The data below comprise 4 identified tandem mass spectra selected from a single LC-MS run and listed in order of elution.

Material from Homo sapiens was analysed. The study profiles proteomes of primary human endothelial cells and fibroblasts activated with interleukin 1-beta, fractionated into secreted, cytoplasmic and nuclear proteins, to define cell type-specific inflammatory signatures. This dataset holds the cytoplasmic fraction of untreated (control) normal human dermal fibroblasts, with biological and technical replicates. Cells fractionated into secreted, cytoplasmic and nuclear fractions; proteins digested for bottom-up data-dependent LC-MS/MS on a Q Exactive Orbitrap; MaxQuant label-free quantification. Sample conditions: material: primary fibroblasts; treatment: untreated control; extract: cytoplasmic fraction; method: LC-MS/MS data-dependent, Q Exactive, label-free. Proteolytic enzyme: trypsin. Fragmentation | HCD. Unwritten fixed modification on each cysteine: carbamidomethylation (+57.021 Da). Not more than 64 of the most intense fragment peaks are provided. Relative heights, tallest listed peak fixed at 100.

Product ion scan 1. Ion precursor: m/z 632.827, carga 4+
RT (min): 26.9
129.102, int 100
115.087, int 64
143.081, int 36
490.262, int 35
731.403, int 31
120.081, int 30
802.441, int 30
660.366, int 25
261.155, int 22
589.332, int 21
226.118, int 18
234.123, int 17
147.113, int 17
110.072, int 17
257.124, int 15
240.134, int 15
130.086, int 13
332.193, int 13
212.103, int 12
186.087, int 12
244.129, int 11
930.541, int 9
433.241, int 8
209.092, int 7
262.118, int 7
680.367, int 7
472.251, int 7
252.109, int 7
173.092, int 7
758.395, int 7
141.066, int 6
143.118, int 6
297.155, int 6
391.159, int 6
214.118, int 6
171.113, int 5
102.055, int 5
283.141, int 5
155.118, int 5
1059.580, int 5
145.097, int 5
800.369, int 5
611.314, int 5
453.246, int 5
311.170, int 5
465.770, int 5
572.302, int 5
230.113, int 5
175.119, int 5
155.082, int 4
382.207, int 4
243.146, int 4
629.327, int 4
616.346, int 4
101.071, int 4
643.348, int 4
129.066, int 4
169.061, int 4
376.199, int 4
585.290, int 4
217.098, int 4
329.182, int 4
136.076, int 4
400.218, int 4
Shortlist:
1) AANFENHSGKLGATAEKAAAVGTANK: 99%
Interpreted peaks: 129.102 y(1)-H2O+ | 115.087 a(2)+ | 143.081 b(2)+ | 490.262 y(5)+ | 731.403 y(8)+ | 120.081 immonium F | 802.441 y(9)+ | 660.366 y(7)+ | 261.155 y(2)+ | 589.332 y(6)+ | 234.123 NF-CO internal | 147.113 y(1)+ | 110.072 immonium H | 257.124 b(3)+ | 130.086 y(1)-NH3+ | 332.193 y(3)+ | 212.103 GAT-H2O internal | 186.087 AN internal | 244.129 y(2)-NH3+ | 930.541 y(10)+ | 433.241 y(4)+ | 262.118 NF internal | 680.367 y(15)++ | 472.251 y(5)-H2O+ | 252.109 NH internal | 173.092 AT internal | 143.118 LG-CO internal | 391.159 NFE internal | 214.118 AAA internal | 171.113 LG internal | 102.055 immonium E | 1059.580 y(11)+ | 145.097 AT-CO internal | 311.170 AEK-H2O internal | 465.770 y(10)++ | 572.302 y(6)-NH3+ | 230.113 GAT internal | 155.082 AT-H2O internal | 243.146 y(2)-H2O+ | 101.071 GA-CO internal | 643.348 y(7)-NH3+ | 129.066 GA internal | 585.290 b(11)++ | 329.182 AEK internal | 400.218 AEKA internal

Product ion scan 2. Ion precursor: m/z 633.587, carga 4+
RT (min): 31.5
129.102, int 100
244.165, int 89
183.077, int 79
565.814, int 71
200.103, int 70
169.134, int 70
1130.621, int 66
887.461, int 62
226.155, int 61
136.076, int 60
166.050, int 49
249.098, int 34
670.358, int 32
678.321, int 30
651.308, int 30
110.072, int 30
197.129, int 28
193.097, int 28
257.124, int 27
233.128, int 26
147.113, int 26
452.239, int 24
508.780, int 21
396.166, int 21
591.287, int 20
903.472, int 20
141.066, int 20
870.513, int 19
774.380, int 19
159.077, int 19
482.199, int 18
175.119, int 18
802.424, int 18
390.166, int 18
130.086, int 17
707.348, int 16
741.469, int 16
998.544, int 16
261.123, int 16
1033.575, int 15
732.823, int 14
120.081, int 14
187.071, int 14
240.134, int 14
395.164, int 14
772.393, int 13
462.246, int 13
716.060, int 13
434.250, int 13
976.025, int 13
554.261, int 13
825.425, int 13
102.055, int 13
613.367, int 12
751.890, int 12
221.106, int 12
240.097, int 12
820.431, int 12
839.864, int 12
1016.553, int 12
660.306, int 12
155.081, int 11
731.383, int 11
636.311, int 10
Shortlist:
1) AQGEPVAGHESPKIPYEKQQLPK: 90%
Interpreted peaks: 129.102 y(1)-H2O+ | 244.165 y(2)+ | 183.077 b(2)-NH3+ | 565.814 y(9)++ | 200.103 b(2)+ | 1130.621 y(9)+ | 226.155 y(2)-H2O+ | 136.076 immonium Y | 110.072 immonium H | 257.124 b(3)+ | 147.113 y(1)+ | 508.780 y(8)-NH3++ | 591.287 PVAGHE internal | 870.513 y(7)+ | 774.380 PYEKQQ internal | 390.166 PYE internal | 130.086 y(1)-NH3+ | 741.469 y(6)+ | 1033.575 y(8)+ | 395.164 AGHE internal | 462.246 PVAGH internal | 716.060 y(19)+++ | 102.055 immonium E | 613.367 y(5)+ | 240.097 b(3)-NH3+

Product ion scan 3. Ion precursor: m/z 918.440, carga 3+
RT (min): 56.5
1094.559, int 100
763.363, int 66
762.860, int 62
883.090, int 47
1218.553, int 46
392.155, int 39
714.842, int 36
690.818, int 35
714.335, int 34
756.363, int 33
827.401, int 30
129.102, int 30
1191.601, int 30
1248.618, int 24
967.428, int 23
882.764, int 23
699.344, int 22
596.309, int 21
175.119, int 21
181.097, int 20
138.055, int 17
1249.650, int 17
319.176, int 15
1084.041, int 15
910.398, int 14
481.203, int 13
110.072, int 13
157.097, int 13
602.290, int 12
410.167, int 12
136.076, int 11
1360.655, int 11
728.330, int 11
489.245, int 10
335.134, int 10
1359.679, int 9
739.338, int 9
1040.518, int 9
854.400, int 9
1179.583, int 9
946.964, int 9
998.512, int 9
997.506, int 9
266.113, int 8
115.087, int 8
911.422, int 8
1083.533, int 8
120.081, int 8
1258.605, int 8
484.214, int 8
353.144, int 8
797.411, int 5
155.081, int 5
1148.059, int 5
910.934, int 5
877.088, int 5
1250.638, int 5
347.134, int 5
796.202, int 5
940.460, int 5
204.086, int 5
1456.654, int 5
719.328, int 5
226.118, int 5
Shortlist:
1) [+42.0106]-QGPSGASGERGPPGPMGPPGLAGPPGESGR: 90%
Interpreted peaks: 1094.559 y(12)+ | 756.363 y(8)+ | 827.401 y(9)+ | 1191.601 y(13)+ | 699.344 y(7)+ | 596.309 y(13)++ | 175.119 y(1)+ | 319.176 y(3)+ | 602.290 y(6)+ | 739.338 y(8)-NH3+ | 998.512 y(11)+ 13C | 997.506 y(11)+ | 226.118 AGP internal

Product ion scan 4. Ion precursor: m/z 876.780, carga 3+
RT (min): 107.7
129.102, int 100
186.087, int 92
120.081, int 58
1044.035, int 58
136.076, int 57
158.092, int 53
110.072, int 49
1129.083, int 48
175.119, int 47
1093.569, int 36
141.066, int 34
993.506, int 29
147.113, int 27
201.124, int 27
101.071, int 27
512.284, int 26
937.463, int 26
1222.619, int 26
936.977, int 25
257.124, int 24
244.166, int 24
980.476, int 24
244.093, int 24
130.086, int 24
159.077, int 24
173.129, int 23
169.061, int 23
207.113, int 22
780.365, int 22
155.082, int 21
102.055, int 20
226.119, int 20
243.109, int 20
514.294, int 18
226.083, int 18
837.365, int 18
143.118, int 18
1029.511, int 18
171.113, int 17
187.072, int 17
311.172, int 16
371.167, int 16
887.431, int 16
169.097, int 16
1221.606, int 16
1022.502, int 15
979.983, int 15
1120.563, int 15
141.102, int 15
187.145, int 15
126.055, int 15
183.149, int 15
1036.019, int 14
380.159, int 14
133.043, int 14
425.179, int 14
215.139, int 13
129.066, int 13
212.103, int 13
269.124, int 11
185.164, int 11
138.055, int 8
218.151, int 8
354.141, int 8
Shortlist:
1) NAGQAVTIVAQYRPEEYSRFEAK with an M+1 precursor: 90%
Interpreted peaks: 129.102 y(1)-H2O+ | 186.087 b(2)+ | 120.081 immonium F | 1044.035 y(17)++ | 136.076 immonium Y | 158.092 a(2)+ | 1129.083 y(19)++ | 1093.569 y(18)++ | 993.506 y(16)++ | 147.113 y(1)+ | 201.124 y(2)-NH3+ | 101.071 immonium Q | 937.463 b(17)-NH3++ | 936.977 y(15)++ | 257.124 AGQ internal | 980.476 b(18)-H2O++ | 130.086 y(1)-NH3+ | 169.061 b(2)-NH3+ | 102.055 immonium E | 243.109 b(3)+ | 226.083 b(3)-NH3+ | 143.118 AV-CO internal | 1029.511 y(8)+ | 171.113 AV internal | 371.167 b(4)+ | 887.431 y(14)++ | 1120.563 y(19)-NH3++ | 187.145 TI-CO internal | 425.179 b(5)-NH3+ | 215.139 TI internal | 129.066 AG internal | 218.151 y(2)+ | 354.141 b(4)-NH3+